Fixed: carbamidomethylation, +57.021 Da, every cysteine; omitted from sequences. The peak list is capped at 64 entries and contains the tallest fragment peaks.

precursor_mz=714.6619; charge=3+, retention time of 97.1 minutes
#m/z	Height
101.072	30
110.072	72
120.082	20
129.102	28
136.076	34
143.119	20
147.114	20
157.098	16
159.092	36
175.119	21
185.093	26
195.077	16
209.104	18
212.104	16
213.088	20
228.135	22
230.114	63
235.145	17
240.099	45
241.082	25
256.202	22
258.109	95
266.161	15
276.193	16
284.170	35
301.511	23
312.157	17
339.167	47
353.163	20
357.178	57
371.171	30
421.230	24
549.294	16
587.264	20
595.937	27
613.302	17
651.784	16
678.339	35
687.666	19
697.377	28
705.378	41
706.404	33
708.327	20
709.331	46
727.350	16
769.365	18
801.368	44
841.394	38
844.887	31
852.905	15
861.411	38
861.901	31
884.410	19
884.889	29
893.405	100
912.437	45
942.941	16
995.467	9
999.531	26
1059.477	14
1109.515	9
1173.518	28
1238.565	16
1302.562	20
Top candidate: QEVPSWLENM[Oxidation]AYEQHHK (confidence 0.99)
PTMs: oxidation on M10 | Precursor error: +0.1 ppm | Measured neutral mass: 2140.964 Da
Identified fragments: y1 = 147.114 | y2 = 284.170 | y3 = 421.230 | y4 = 549.294 | y5 = 678.339 | y6 = 841.394 | y7 = 912.437 | y8 = 1059.477 | y9 = 1173.518 | y9++ = 587.264 | y10 = 1302.562 | y10++ = 651.784 | y11++ = 708.327 | y12++ = 801.368 | y13++ = 844.887 | y14++ = 893.405 | y15++ = 942.941 | b2 = 258.109 | b3 = 357.178 | b6 = 727.350 | y1-H2O = 129.102 | y2-H2O = 266.161 | y9-CH4SO = 1109.515 | y10-CH4SO = 1238.565 | y12-CH4SO++ = 769.365 | y14-CH4SO++ = 861.411 | y14-H2O++ = 884.410 | y14-NH3++ = 884.889 | b2-H2O = 240.099 | b2-NH3 = 241.082 | b3-H2O = 339.167 | b6-H2O = 709.331 | a1 = 101.072 | a2 = 230.114 | int(PS-CO) = 157.098 | int(PS) = 185.093 | int(PSW-H2O) = 353.163 | int(PSW) = 371.171 | int(PSWLE) = 613.302 | Imm-H = 110.072 | Imm-Y = 136.076 | Imm-W = 159.092

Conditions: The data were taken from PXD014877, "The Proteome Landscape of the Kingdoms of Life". Conditions of this sample: organism: Gallus gallus; fraction: high-pH fraction 7. Protein cleavage by trypsin. MS2 spectra: HCD, acquired on Q Exactive.